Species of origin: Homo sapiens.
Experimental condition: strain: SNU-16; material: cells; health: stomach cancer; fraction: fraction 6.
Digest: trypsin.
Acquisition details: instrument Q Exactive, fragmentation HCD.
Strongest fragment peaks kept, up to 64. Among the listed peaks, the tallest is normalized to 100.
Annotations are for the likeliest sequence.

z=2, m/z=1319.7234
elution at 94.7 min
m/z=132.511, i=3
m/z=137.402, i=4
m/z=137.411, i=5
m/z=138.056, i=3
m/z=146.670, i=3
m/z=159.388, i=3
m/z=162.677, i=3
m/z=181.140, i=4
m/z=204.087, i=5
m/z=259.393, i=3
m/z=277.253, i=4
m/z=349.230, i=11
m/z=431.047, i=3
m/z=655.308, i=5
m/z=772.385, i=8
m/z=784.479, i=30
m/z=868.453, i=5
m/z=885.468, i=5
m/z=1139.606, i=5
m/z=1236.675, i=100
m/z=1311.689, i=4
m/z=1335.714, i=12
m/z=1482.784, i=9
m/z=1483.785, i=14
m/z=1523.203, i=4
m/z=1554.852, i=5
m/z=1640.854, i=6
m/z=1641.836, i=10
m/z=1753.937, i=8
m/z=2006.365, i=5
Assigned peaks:
- y1+ +R(+6.02), 181.140
- y3+ +PA, 349.230
- y7+, 784.479
- y10+ +PEE, 1139.606
- y11+ +P, 1236.675
- y12+ +V, 1335.714
- y13+ +F, 1482.784
- y15+ +SA, 1640.854
- y16+ +L, 1753.937
- b8+, 772.385
- b9+ +L, 885.468
- b9-NH3+, 868.453
- y13+ isotope, 1483.785
Match: LVAGSTDQLLSAFVPPEEPPLQPAR(+6.02) (90%)
Modified residues: a heavy SILAC label on R25
Precursor mass error: +8.1 ppm
Share of listed intensity explained: 75%
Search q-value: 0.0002
Source protein: Ribosome biogenesis protein BOP1 (BOP1, Q14137)
Order not fixed by the main ion series: L1-Q8, S11-A12, P16-E18, P19-Q22, P23-A24